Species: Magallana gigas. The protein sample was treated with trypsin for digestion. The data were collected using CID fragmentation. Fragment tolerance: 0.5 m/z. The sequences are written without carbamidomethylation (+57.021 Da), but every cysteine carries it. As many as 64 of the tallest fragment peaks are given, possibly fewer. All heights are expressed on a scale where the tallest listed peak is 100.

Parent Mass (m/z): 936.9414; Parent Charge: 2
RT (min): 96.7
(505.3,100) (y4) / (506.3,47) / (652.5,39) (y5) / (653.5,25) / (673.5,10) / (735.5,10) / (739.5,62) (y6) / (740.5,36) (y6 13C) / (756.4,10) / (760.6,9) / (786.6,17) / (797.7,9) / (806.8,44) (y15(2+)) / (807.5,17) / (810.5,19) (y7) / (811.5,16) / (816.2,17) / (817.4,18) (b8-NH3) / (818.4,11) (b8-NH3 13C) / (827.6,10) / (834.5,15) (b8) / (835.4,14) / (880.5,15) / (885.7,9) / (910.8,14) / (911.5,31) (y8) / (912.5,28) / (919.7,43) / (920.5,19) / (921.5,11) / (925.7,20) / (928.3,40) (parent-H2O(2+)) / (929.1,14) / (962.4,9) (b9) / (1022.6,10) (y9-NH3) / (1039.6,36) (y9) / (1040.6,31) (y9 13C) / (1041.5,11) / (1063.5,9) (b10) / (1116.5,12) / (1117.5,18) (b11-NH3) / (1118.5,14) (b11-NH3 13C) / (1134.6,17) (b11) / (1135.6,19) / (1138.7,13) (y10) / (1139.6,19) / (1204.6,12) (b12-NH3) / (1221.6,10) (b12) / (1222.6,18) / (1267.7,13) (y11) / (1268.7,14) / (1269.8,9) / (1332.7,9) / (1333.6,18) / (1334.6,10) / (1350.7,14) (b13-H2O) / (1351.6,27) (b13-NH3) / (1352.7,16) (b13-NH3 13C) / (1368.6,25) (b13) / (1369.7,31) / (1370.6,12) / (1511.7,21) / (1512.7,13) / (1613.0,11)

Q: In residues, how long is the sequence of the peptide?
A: The peptide has 17 residues.

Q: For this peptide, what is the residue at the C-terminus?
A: Lysine, K.

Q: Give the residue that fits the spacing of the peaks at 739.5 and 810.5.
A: Here the gap is 71.0, a match for alanine (A) with its residue mass of 71.0.

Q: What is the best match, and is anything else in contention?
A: NFTGGEEVQTASFPNFK (confident)

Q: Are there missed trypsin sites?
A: No, none.

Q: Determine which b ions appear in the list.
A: b8, b9, b10, b11, b12 and b13.

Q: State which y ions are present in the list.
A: y4, y5, y6, y7, y8, y9, y10, y11 and y15.